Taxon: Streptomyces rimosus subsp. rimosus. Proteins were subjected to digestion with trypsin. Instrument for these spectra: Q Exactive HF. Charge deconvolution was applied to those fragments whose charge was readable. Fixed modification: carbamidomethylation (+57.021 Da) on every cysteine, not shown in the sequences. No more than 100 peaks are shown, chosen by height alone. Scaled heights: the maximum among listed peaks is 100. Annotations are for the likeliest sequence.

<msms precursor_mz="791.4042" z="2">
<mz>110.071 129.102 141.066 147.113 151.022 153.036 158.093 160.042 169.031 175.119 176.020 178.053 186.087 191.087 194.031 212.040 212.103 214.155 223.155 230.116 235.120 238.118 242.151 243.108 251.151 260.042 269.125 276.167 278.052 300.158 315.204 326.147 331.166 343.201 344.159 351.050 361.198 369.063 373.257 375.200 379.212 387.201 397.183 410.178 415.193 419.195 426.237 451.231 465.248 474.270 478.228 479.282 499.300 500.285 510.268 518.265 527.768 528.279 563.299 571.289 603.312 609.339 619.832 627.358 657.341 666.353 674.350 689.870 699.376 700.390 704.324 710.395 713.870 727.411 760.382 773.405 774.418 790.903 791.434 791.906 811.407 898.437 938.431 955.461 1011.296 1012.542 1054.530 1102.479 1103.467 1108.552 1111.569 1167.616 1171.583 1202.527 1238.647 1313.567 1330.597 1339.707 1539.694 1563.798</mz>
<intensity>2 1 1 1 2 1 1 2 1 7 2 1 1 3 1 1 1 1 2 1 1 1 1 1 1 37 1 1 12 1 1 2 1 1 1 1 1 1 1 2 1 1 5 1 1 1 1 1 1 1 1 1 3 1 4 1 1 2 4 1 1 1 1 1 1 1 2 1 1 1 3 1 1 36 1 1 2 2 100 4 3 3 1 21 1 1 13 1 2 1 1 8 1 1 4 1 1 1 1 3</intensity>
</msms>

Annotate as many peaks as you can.
955.46 y9+; 1054.53 y10+; 1167.62 y11+; 175.12 y1+; 397.18 b6-H2O+; 1238.65 y12+; 510.27 b7-H2O+; 811.41 y7+; 898.44 y8+; 110.07 imm H; 326.15 b5-H2O+; 528.28 b7+; 375.20 y3+; 674.35 y6+; 474.27 y4+; 609.34 b8-H2O+; 212.10 int AGT-H2O; 186.09 b3+; 500.29 a7+; 619.83 y12++; 243.11 b4+; 230.12 int AGT; 527.77 y10++; 415.19 b6+; 344.16 b5+; 603.31 y5+; 938.43 y9-NH3+; 158.09 a3+; 627.36 b8+; 300.16 int AEV; 1108.55 b13+; 1339.71 y13+; 666.35 b9-H2O+; 689.87 y14-H2O++; 478.23 y9++; 387.20 a6+; 343.20 int GTAL

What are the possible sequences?
GGAGTALVGSHAEVAER (high, 99%)

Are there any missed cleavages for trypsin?
No.

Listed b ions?
b3, b4, b5, b6, b7, b8 and b13.

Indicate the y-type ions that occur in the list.
y1, y3, y4, y5, y6, y7, y8, y9, y10, y11, y12 and y13.

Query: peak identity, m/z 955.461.
It is y9+ at m/z 955.461: the last 9 residues (GSHAEVAER), charge 1+.